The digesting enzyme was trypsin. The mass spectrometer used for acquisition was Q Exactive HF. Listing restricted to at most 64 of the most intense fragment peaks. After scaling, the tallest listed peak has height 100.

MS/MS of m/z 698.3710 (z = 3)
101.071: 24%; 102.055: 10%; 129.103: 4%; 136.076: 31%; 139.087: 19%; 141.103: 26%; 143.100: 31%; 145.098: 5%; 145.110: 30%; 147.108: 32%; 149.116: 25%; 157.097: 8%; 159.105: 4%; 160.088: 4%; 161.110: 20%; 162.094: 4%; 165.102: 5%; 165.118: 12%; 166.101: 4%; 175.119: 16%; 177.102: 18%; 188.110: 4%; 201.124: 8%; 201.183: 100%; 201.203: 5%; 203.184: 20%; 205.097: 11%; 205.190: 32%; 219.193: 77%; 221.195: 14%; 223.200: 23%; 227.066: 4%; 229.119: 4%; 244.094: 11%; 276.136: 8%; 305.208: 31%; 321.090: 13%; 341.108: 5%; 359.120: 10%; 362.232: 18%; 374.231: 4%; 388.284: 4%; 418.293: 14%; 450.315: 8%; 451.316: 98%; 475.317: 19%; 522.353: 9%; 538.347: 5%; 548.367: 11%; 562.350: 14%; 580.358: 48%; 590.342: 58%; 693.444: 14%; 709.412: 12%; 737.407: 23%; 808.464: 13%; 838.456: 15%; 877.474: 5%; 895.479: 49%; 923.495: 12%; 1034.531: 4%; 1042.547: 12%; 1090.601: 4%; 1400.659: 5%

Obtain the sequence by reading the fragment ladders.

Precursor m/z = 698.3710, charge = 3+, neutral mass = 2092.091 Da.

y ladder, read from the C-terminal end, beginning with water plus a proton (19.018):
y1 451.316: +432.298 = K(+304.21)
y2 580.358: +129.042 = E
y3 693.444: +113.086 = L/I
y4 808.464: +115.020 = D
y5 923.495: +115.031 = D
Delta (MH+ - last y): 1169.60 = residues not identified by this step

The b series is read from the N-terminus and starts from a proton (1.007):
b1 362.232: +361.225 = G with the terminal +304.21
b2 475.317: +113.085 = L/I
b3 590.342: +115.025 = D
b4 737.407: +147.065 = F
b5 838.456: +101.049 = T
b6 895.479: +57.023 = G
b7 1042.547: +147.068 = F
b? 1400.659: +358.112 = residues not identified by this step
Final b -> MH+ less water: 674.43 = residues not identified by this step

From b 1042.547, y 923.495 and the neutral mass: 128.06 = Q

Spectrum assigned to (itraq8)-GLDFTGFQDDLEK(itraq8) (calc. 2092.094 Da). Telling L from I takes more than these masses.

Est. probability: 99%
Fragment matches:
y1 +K(itraq8): 451.316
y2 +E: 580.358
y3 +L: 693.444
y4 +D: 808.464
y5 +D: 923.495
b1 +(itraq8)-G: 362.232
b2 +L: 475.317
b3 +D: 590.342
b4 +F: 737.407
b5 +T: 838.456
b6 +G: 895.479
b7 +F: 1042.547
b10 +QDD: 1400.659
y6-NH3: 1034.531
b6-H2O: 877.474
a3: 562.350
a4: 709.412
internal QDD: 359.120
imm Q: 101.071
imm E: 102.055